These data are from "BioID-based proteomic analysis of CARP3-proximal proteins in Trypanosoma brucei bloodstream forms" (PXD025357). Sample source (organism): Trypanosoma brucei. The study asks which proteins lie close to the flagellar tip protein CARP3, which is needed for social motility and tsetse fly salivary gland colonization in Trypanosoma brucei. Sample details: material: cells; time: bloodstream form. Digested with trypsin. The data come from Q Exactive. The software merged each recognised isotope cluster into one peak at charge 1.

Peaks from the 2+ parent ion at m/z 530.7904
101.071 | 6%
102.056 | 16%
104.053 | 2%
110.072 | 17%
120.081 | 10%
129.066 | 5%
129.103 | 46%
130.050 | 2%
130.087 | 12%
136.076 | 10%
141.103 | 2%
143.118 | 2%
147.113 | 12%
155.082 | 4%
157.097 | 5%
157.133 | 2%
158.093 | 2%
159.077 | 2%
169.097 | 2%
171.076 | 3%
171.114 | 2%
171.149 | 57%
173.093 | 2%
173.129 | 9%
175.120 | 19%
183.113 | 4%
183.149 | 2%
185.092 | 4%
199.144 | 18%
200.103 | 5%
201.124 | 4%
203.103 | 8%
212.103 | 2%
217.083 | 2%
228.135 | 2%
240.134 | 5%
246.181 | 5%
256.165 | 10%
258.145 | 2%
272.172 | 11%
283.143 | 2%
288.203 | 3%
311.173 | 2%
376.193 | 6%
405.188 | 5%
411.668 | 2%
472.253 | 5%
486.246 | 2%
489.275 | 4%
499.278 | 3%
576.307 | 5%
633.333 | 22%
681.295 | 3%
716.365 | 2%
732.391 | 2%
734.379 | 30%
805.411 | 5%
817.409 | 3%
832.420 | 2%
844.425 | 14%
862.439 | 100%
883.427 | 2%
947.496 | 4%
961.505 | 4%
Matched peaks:
y1 +R	175.12
y3 +SN	376.19
y4 +I	489.28
y5 +S	576.31
y6 +G	633.33
y7 +T	734.38
y8 +A	805.41
y9 +G	862.44
y10 +V	961.51
b2 +VV	199.14
b3 +G	256.17
y1-NH3	158.09
y4-NH3	472.25
y7-H2O	716.37
y9-H2O	844.43
a2	171.15
internal GA-CO	101.07
internal GA	129.07
internal VG-CO	129.10
internal AT-H2O	155.08
internal VG	157.10
internal TG	159.08
internal AT	173.09
internal SI-CO	173.13
internal SI-H2O	183.11
internal SI	201.12
internal VGA	228.14
internal GSI-H2O	240.13
internal GSI	258.15
Top hit: VVGATGSISNR
Probability: 0.99
Calculated mass: 1059.5673 Da; Mass error: -1.0 ppm; Bonds covered: 9 of 10; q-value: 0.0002; Source protein: AP-3 complex subunit delta (Tb05.6E7.370, Q57UA5); Organism: Trypanosoma brucei; Measured neutral mass: 1059.566 Da; Order not fixed by the main ion series: S9-N10